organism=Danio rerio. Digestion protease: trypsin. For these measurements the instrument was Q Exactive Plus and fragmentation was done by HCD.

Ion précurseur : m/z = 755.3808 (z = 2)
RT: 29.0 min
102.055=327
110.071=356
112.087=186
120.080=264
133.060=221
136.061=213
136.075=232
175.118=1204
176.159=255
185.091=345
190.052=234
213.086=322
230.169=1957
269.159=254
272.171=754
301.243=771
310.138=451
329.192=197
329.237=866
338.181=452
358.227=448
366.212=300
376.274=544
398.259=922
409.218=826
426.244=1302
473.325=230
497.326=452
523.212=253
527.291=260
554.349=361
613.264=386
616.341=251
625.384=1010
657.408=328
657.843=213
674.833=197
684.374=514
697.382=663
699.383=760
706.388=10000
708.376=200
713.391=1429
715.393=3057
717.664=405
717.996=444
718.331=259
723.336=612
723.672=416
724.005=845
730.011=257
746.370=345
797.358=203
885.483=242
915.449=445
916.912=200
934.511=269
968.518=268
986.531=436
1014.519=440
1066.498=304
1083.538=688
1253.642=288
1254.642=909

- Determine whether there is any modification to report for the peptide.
  Yes. To report: a TMT 6/10/11-plex tag on the N-terminus and phosphorylation on S2.

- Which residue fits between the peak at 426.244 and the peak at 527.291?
  Observed difference: 101.047. Matching residue: threonine (T). Residue mass: 101.048.

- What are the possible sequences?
  [+229.1629]-VS[+79.9663]VSDSVTPPGR
Confidence in the match: very strong, 99%
Could also be: none found

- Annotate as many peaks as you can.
  immonium R-NH3	112.087
y1	175.118
intact tag	230.169
a1	301.243
y3	329.192
b1	329.237
b2-H3PO4	398.259
y4-NH3	409.218
y4	426.244
b3-H3PO4	497.326
y5	527.291
b5-H3PO4	699.383
parent-H3PO4²⁺	706.388
y7	713.391
parent-H2O²⁺	746.370
b5	797.358
b7-H3PO4	885.483
y9	915.449
b8-H3PO4	986.531
y10	1014.519
b8-H2O	1066.498
y11-H3PO4	1083.538

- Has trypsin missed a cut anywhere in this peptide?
  Missed cleavages: none.

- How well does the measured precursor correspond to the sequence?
  The m/z calculates to 755.3792, so the error is +2.1 ppm.

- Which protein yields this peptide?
  Rho guanine nucleotide exchange factor 1 isoform X1 (arhgef1, A0A8M9P7X5), residues 315 to 326.